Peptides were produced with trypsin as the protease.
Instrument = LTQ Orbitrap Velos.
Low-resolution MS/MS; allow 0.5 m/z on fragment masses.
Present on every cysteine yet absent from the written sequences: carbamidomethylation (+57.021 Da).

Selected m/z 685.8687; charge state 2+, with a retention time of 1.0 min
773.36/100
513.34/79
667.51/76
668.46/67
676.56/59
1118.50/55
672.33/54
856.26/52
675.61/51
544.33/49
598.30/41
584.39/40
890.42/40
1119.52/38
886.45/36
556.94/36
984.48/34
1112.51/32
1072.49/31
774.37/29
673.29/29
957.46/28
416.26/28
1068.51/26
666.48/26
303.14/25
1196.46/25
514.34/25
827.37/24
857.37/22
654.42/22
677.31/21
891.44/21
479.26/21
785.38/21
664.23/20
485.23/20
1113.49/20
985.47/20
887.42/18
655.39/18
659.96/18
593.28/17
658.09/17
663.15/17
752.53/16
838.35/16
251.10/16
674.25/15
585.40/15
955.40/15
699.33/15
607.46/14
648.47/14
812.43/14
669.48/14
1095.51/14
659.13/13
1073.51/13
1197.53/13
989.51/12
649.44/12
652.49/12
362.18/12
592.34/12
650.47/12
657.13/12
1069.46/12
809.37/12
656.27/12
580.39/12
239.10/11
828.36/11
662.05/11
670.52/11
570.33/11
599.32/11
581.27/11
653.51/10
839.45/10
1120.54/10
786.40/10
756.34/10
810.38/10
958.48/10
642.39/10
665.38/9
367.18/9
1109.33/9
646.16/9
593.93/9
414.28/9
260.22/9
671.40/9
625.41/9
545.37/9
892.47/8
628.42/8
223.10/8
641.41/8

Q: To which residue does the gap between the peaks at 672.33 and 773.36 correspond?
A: A gap of 101.03 fits threonine (T), residue mass 101.05.

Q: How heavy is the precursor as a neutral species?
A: Multiplying (m/z − 1.00728) by 2 gives a neutral mass of 1369.723 Da.

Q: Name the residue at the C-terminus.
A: Arginine (R).

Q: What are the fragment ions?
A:
303.14,y2+ +QR
416.26,y3+ +L
544.33,y4+ +Q
672.33,y5+ +Q
773.36,y6+ +T
886.45,y7+ +L
957.46,y8+ +A
479.26,y8++
1072.49,y9+ +D
593.28,y10++ +L
414.28,b4+
485.23,b5+ +A
598.30,b6+ +L
699.33,b7+ +T
827.37,b8+ +Q
955.40,b9+ +Q
1068.51,b10+ +L
756.34,y6-NH3+
809.37,b8-H2O+
676.56,precursor-H2O++
545.37,y4+ M+1
599.32,b6+ M+1
673.29,y5+ M+1
774.37,y6+ M+1
828.36,b8+ M+1
887.42,y7+ M+1
958.48,y8+ M+1
1069.46,b10+ M+1
1073.51,y9+ M+1

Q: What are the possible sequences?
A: {"GQLDALTQQLQR": "99%"}

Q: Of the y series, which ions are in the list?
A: y2, y3, y4, y5, y6, y7, y8, y9 and y10.

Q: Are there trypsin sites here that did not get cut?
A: Count: 0.

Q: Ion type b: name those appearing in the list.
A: b4, b5, b6, b7, b8, b9 and b10.